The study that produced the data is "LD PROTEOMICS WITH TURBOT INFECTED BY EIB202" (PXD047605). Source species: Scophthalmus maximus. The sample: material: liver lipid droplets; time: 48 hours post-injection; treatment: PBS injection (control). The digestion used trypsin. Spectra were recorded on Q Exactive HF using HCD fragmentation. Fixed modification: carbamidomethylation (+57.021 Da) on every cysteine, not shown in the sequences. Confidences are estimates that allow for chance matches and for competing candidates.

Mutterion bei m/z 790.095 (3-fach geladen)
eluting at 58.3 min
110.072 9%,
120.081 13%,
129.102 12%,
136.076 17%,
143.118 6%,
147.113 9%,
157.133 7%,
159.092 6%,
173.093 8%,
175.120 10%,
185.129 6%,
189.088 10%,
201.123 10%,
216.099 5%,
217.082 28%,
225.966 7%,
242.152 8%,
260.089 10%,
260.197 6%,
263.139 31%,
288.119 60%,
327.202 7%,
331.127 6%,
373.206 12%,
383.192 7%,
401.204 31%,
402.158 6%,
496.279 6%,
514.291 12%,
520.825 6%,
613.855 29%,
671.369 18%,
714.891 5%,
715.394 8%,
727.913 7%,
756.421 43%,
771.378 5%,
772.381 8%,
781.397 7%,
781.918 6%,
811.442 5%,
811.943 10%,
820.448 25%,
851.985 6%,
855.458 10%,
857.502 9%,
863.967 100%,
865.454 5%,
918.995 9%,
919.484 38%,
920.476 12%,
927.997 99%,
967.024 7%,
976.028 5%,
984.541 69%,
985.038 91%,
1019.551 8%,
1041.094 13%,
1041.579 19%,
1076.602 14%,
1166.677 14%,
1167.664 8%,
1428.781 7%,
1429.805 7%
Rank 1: SEALLQSQGIDGEGVVLFRPPR
Estimated probability: 99%
PTMs: none
Monoisotopic mass: 2367.2547 Da
Share of listed intensity explained: 74%
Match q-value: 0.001
Precursor neutral mass: 2367.263 Da
Peptide ends: one end was not made by the enzyme
Fragment ions:
- F immonium, 120.08
- internal AL-CO, 157.13
- y1, 175.12
- internal AL, 185.13
- a2, 189.09
- internal QS, 216.10
- b2, 217.08
- internal LQ, 242.15
- b3, 288.12
- a4, 373.21
- b4-H2O, 383.19
- b4, 401.20
- b5-H2O, 496.28
- b5, 514.29
- y9++, 520.83
- y11++, 613.86
- y12++, 671.37
- y13++, 727.91
- y14++, 756.42
- y15-H2O++, 811.44
- y15-NH3++, 811.94
- y15++, 820.45
- y16-NH3++, 855.46
- y16++, 863.97
- y17-H2O++, 919.00
- y17-NH3++, 919.48
- y17++, 928.00
- y18-NH3++, 976.03
- y18++, 984.54
- y18++ isotope, 985.04
- y19++, 1041.09
- y20++, 1076.60